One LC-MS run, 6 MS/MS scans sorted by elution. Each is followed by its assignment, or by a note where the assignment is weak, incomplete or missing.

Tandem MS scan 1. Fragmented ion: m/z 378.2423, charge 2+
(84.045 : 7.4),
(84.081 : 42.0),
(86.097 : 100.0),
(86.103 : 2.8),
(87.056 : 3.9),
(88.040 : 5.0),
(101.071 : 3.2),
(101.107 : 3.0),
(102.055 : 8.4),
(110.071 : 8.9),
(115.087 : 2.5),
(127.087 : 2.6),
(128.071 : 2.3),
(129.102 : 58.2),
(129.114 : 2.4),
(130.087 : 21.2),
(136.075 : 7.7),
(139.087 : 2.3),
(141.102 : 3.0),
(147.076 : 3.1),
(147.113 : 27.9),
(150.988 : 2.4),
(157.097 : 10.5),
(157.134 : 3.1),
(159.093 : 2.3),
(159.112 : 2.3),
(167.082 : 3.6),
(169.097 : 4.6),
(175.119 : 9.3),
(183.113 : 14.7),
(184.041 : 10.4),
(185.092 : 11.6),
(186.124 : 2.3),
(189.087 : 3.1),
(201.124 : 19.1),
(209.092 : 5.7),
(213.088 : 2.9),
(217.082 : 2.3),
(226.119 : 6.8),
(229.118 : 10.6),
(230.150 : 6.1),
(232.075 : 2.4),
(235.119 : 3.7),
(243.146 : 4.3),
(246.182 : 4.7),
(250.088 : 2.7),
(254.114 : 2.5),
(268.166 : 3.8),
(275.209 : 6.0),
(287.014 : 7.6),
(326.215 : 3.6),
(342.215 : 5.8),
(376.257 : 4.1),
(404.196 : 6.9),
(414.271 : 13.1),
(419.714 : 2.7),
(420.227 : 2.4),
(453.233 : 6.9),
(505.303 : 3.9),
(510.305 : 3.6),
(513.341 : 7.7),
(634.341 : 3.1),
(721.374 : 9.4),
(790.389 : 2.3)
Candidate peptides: none found

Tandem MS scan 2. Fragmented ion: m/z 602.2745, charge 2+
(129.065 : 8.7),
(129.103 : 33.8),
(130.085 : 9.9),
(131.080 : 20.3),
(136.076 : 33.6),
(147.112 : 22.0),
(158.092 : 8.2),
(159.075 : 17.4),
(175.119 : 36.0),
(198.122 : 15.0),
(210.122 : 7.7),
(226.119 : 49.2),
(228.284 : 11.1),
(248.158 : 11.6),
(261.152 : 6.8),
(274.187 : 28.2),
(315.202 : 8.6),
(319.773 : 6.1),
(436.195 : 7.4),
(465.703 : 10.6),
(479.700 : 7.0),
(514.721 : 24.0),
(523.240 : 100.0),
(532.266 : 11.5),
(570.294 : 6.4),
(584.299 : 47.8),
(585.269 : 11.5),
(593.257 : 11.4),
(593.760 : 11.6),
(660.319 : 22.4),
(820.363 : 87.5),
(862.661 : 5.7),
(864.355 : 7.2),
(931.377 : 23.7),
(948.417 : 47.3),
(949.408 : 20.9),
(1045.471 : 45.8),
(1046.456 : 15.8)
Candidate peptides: {"GTPQC(cam)QEEVR": 0.99}
Assigned peaks:
(129.065 : 8.7) = unknown,
(129.103 : 33.8) = unknown,
(130.085 : 9.9) = unknown,
(131.080 : 20.3) = a2+,
(136.076 : 33.6) = unknown,
(147.112 : 22.0) = unknown,
(158.092 : 8.2) = y1-NH3+,
(159.075 : 17.4) = b2+,
(175.119 : 36.0) = y1+,
(198.122 : 15.0) = internal-PQ-CO,
(210.122 : 7.7) = unknown,
(226.119 : 49.2) = internal-PQ,
(228.284 : 11.1) = unknown,
(248.158 : 11.6) = unknown,
(261.152 : 6.8) = unknown,
(274.187 : 28.2) = y2+,
(315.202 : 8.6) = unknown,
(319.773 : 6.1) = unknown,
(436.195 : 7.4) = unknown,
(465.703 : 10.6) = y7-H2O++,
(479.700 : 7.0) = unknown,
(514.721 : 24.0) = y8-NH3++,
(523.240 : 100.0) = y8++,
(532.266 : 11.5) = y4+,
(570.294 : 6.4) = unknown,
(584.299 : 47.8) = unknown,
(585.269 : 11.5) = unknown,
(593.257 : 11.4) = unknown,
(593.760 : 11.6) = prec-NH3++,
(660.319 : 22.4) = y5+,
(820.363 : 87.5) = y6+,
(862.661 : 5.7) = unknown,
(864.355 : 7.2) = unknown,
(931.377 : 23.7) = y7-NH3+,
(948.417 : 47.3) = y7+,
(949.408 : 20.9) = unknown,
(1045.471 : 45.8) = y8+,
(1046.456 : 15.8) = unknown

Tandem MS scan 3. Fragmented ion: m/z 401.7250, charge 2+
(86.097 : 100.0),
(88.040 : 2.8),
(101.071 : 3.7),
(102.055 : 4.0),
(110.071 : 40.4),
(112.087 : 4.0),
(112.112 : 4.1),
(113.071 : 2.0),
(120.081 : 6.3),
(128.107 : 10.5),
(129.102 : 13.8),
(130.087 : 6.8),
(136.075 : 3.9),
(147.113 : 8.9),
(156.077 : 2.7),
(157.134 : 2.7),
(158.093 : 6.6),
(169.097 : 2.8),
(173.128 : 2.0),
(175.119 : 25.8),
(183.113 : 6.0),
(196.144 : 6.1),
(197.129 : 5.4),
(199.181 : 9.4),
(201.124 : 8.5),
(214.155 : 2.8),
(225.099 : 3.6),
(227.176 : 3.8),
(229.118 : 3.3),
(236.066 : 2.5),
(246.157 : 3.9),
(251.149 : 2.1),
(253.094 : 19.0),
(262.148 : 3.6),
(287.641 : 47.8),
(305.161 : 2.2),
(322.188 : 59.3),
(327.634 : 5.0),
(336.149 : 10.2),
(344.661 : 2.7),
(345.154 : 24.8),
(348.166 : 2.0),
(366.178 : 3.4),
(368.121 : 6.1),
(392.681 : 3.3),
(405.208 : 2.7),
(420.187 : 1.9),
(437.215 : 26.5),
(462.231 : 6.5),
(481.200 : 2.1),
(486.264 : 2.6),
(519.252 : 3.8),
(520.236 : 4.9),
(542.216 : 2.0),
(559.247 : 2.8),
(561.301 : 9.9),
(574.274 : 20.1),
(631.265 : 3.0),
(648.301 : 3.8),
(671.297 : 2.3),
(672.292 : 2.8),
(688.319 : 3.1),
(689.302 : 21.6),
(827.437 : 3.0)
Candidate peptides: {"QIVSEAR": 0.50, "other": 0.50}
Assigned peaks:
(86.097 : 100.0) = L/I immonium,
(88.040 : 2.8) = unknown,
(101.071 : 3.7) = a1+,
(102.055 : 4.0) = E immonium,
(110.071 : 40.4) = unknown,
(112.087 : 4.0) = R-NH3 immonium,
(112.112 : 4.1) = unknown,
(113.071 : 2.0) = unknown,
(120.081 : 6.3) = unknown,
(128.107 : 10.5) = unknown,
(129.102 : 13.8) = unknown,
(130.087 : 6.8) = unknown,
(136.075 : 3.9) = unknown,
(147.113 : 8.9) = unknown,
(156.077 : 2.7) = unknown,
(157.134 : 2.7) = unknown,
(158.093 : 6.6) = y1-NH3+,
(169.097 : 2.8) = unknown,
(173.128 : 2.0) = unknown,
(175.119 : 25.8) = y1+,
(183.113 : 6.0) = unknown,
(196.144 : 6.1) = unknown,
(197.129 : 5.4) = unknown,
(199.181 : 9.4) = unknown,
(201.124 : 8.5) = unknown,
(214.155 : 2.8) = a2+,
(225.099 : 3.6) = unknown,
(227.176 : 3.8) = unknown,
(229.118 : 3.3) = unknown,
(236.066 : 2.5) = unknown,
(246.157 : 3.9) = y2+,
(251.149 : 2.1) = unknown,
(253.094 : 19.0) = unknown,
(262.148 : 3.6) = unknown,
(287.641 : 47.8) = unknown,
(305.161 : 2.2) = unknown,
(322.188 : 59.3) = unknown,
(327.634 : 5.0) = unknown,
(336.149 : 10.2) = unknown,
(344.661 : 2.7) = unknown,
(345.154 : 24.8) = unknown,
(348.166 : 2.0) = unknown,
(366.178 : 3.4) = unknown,
(368.121 : 6.1) = unknown,
(392.681 : 3.3) = unknown,
(405.208 : 2.7) = unknown,
(420.187 : 1.9) = unknown,
(437.215 : 26.5) = unknown,
(462.231 : 6.5) = y4+,
(481.200 : 2.1) = unknown,
(486.264 : 2.6) = unknown,
(519.252 : 3.8) = unknown,
(520.236 : 4.9) = unknown,
(542.216 : 2.0) = unknown,
(559.247 : 2.8) = unknown,
(561.301 : 9.9) = y5+,
(574.274 : 20.1) = unknown,
(631.265 : 3.0) = unknown,
(648.301 : 3.8) = unknown,
(671.297 : 2.3) = unknown,
(672.292 : 2.8) = unknown,
(688.319 : 3.1) = unknown,
(689.302 : 21.6) = unknown,
(827.437 : 3.0) = unknown

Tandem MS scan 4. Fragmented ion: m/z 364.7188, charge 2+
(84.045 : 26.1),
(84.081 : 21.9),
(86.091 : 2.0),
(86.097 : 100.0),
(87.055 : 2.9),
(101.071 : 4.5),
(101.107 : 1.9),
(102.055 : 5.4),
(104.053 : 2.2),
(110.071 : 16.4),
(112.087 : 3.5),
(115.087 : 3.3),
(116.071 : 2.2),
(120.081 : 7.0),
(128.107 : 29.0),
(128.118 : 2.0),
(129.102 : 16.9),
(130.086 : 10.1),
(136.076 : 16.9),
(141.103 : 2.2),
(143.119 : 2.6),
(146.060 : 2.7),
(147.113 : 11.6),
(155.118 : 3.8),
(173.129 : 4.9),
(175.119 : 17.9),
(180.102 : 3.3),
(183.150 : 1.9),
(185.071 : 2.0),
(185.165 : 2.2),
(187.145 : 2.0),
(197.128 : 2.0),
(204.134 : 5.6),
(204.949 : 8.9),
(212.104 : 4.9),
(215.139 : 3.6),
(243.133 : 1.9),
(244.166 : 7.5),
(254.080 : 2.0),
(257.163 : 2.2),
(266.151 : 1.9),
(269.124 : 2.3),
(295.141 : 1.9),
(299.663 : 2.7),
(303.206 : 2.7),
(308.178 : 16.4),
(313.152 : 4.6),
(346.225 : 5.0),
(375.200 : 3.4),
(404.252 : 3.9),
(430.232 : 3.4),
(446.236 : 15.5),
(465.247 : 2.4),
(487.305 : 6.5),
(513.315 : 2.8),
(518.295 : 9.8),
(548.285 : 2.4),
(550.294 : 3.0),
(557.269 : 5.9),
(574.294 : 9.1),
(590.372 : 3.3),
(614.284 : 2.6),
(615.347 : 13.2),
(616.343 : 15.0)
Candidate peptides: {"LPNTVGK": 0.95}
Assigned peaks:
(84.045 : 26.1) = unknown,
(84.081 : 21.9) = K-NH3 immonium,
(86.091 : 2.0) = unknown,
(86.097 : 100.0) = L/I immonium,
(87.055 : 2.9) = N immonium,
(101.071 : 4.5) = unknown,
(101.107 : 1.9) = K immonium,
(102.055 : 5.4) = unknown,
(104.053 : 2.2) = unknown,
(110.071 : 16.4) = unknown,
(112.087 : 3.5) = unknown,
(115.087 : 3.3) = unknown,
(116.071 : 2.2) = unknown,
(120.081 : 7.0) = unknown,
(128.107 : 29.0) = unknown,
(128.118 : 2.0) = unknown,
(129.102 : 16.9) = y1-H2O+,
(130.086 : 10.1) = y1-NH3+,
(136.076 : 16.9) = unknown,
(141.103 : 2.2) = unknown,
(143.119 : 2.6) = unknown,
(146.060 : 2.7) = unknown,
(147.113 : 11.6) = y1+,
(155.118 : 3.8) = unknown,
(173.129 : 4.9) = unknown,
(175.119 : 17.9) = unknown,
(180.102 : 3.3) = unknown,
(183.150 : 1.9) = a2+,
(185.071 : 2.0) = unknown,
(185.165 : 2.2) = unknown,
(187.145 : 2.0) = unknown,
(197.128 : 2.0) = unknown,
(204.134 : 5.6) = y2+,
(204.949 : 8.9) = unknown,
(212.104 : 4.9) = unknown,
(215.139 : 3.6) = unknown,
(243.133 : 1.9) = unknown,
(244.166 : 7.5) = unknown,
(254.080 : 2.0) = unknown,
(257.163 : 2.2) = unknown,
(266.151 : 1.9) = unknown,
(269.124 : 2.3) = unknown,
(295.141 : 1.9) = internal-PNT-H2O,
(299.663 : 2.7) = y6-NH3++,
(303.206 : 2.7) = y3+,
(308.178 : 16.4) = y6++,
(313.152 : 4.6) = internal-PNT,
(346.225 : 5.0) = unknown,
(375.200 : 3.4) = unknown,
(404.252 : 3.9) = y4+,
(430.232 : 3.4) = unknown,
(446.236 : 15.5) = unknown,
(465.247 : 2.4) = unknown,
(487.305 : 6.5) = unknown,
(513.315 : 2.8) = unknown,
(518.295 : 9.8) = y5+,
(548.285 : 2.4) = unknown,
(550.294 : 3.0) = unknown,
(557.269 : 5.9) = unknown,
(574.294 : 9.1) = unknown,
(590.372 : 3.3) = unknown,
(614.284 : 2.6) = unknown,
(615.347 : 13.2) = y6+,
(616.343 : 15.0) = unknown

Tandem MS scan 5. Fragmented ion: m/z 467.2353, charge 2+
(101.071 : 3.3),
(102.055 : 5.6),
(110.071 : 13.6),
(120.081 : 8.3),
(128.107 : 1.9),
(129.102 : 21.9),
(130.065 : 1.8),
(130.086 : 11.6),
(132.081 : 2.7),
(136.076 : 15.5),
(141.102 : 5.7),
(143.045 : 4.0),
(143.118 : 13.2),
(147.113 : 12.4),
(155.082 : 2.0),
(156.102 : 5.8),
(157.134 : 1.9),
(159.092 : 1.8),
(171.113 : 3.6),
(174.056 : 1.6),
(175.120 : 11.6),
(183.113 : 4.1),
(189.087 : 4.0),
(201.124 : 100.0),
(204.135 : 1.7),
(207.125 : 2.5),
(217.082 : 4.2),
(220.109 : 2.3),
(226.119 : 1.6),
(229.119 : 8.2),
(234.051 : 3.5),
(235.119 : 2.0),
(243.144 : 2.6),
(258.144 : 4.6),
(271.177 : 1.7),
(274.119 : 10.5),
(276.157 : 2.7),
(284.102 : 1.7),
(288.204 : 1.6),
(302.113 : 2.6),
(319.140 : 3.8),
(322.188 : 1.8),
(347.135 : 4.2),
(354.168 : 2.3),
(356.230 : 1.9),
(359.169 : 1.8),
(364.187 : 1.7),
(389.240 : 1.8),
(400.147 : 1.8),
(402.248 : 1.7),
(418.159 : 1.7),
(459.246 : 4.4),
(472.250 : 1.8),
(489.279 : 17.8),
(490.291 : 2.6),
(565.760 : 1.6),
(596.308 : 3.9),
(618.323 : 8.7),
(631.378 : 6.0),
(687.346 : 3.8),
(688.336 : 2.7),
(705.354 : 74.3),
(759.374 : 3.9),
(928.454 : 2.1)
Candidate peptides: {"DISESNIR": 0.98}
Assigned peaks:
(101.071 : 3.3) = unknown,
(102.055 : 5.6) = E immonium,
(110.071 : 13.6) = unknown,
(120.081 : 8.3) = unknown,
(128.107 : 1.9) = unknown,
(129.102 : 21.9) = unknown,
(130.065 : 1.8) = unknown,
(130.086 : 11.6) = unknown,
(132.081 : 2.7) = unknown,
(136.076 : 15.5) = unknown,
(141.102 : 5.7) = unknown,
(143.045 : 4.0) = unknown,
(143.118 : 13.2) = unknown,
(147.113 : 12.4) = unknown,
(155.082 : 2.0) = unknown,
(156.102 : 5.8) = unknown,
(157.134 : 1.9) = unknown,
(159.092 : 1.8) = unknown,
(171.113 : 3.6) = unknown,
(174.056 : 1.6) = unknown,
(175.120 : 11.6) = y1+,
(183.113 : 4.1) = unknown,
(189.087 : 4.0) = internal-SE-CO,
(201.124 : 100.0) = a2+,
(204.135 : 1.7) = unknown,
(207.125 : 2.5) = unknown,
(217.082 : 4.2) = internal-SE,
(220.109 : 2.3) = unknown,
(226.119 : 1.6) = unknown,
(229.119 : 8.2) = b2+,
(234.051 : 3.5) = unknown,
(235.119 : 2.0) = unknown,
(243.144 : 2.6) = unknown,
(258.144 : 4.6) = unknown,
(271.177 : 1.7) = y2-NH3+,
(274.119 : 10.5) = unknown,
(276.157 : 2.7) = unknown,
(284.102 : 1.7) = unknown,
(288.204 : 1.6) = y2+,
(302.113 : 2.6) = unknown,
(319.140 : 3.8) = unknown,
(322.188 : 1.8) = unknown,
(347.135 : 4.2) = unknown,
(354.168 : 2.3) = unknown,
(356.230 : 1.9) = unknown,
(359.169 : 1.8) = unknown,
(364.187 : 1.7) = unknown,
(389.240 : 1.8) = unknown,
(400.147 : 1.8) = unknown,
(402.248 : 1.7) = y3+,
(418.159 : 1.7) = internal-SESN,
(459.246 : 4.4) = unknown,
(472.250 : 1.8) = y4-NH3+,
(489.279 : 17.8) = y4+,
(490.291 : 2.6) = unknown,
(565.760 : 1.6) = unknown,
(596.308 : 3.9) = unknown,
(618.323 : 8.7) = y5+,
(631.378 : 6.0) = unknown,
(687.346 : 3.8) = y6-H2O+,
(688.336 : 2.7) = unknown,
(705.354 : 74.3) = y6+,
(759.374 : 3.9) = unknown,
(928.454 : 2.1) = unknown

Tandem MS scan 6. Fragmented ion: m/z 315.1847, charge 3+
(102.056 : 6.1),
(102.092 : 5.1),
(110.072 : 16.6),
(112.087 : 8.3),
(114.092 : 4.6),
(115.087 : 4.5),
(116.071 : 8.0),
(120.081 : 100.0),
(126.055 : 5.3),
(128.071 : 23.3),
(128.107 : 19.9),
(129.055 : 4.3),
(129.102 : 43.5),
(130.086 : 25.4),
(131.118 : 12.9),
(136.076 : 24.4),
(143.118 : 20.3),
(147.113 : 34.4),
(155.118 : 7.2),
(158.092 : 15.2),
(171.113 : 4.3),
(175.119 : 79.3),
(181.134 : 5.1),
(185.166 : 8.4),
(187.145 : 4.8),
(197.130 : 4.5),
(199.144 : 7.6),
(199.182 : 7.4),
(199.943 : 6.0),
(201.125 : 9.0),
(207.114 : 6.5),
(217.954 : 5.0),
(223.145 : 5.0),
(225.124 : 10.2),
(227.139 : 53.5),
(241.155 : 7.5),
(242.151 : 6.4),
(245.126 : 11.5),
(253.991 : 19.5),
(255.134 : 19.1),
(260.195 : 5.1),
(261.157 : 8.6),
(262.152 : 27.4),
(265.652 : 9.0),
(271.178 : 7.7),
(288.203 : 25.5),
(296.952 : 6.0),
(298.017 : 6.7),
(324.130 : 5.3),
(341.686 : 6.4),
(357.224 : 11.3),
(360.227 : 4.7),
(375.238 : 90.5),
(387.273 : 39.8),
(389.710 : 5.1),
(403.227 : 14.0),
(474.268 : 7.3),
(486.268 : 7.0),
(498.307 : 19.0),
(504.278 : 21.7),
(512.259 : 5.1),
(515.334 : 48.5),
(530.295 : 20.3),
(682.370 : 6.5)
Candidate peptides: unknown

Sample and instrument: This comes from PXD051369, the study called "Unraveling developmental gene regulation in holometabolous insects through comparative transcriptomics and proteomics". The sample was taken from Bombyx mori. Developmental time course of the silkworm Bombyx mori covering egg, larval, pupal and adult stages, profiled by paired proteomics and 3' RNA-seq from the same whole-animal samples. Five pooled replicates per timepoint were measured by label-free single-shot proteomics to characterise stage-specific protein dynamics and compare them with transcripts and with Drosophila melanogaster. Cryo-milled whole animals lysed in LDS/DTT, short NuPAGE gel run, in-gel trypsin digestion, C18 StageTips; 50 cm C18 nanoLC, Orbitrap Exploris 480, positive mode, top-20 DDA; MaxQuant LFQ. The sample: material: whole animal; time: egg, freshly laid (white); stage: egg. The protease here was trypsin. Setup: Orbitrap Exploris 480, HCD.